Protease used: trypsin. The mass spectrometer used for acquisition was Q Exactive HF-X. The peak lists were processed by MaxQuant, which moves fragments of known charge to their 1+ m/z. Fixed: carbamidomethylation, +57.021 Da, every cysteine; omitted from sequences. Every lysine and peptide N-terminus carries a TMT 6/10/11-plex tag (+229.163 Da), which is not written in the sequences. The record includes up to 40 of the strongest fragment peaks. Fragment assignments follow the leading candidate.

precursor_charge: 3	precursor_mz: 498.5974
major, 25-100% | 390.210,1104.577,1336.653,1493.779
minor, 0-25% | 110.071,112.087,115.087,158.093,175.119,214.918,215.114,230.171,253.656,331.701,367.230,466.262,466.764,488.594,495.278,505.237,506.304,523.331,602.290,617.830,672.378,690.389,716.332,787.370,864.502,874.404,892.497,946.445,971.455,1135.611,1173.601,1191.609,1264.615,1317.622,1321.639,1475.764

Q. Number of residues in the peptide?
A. 13 residues in total.

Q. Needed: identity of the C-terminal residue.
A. Arginine (R).

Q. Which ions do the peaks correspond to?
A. 110.071 = imm. H, 112.087 = imm. R-NH3, 158.093 = y1-NH3, 175.119 = y1, 215.114 = y2-NH3, 230.171 = cleaved tag, 253.656 = b2-NH3(2+), 367.230 = b1, 390.210 = y4, 495.278 = b8(2+), 505.237 = y5, 506.304 = b2-NH3, 523.331 = b2, 602.290 = y6, 690.389 = b4-NH3, 716.332 = y8, 787.370 = y9, 864.502 = a7, 874.404 = y10, 892.497 = b7, 971.455 = y11, 1104.577 = b9, 1173.601 = b10-H2O, 1191.609 = b10, 1493.779 = precursor

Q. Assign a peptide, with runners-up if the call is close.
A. HRPSAGGPDSAGR - very strong

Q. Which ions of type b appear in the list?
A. b1, b2, b7, b8, b9 and b10.

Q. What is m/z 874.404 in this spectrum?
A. m/z 874.404 is due to y10, that is, the last 10 residues (SAGGPDSAGR), charge 1+.

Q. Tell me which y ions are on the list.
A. y1, y4, y5, y6, y8, y9, y10 and y11.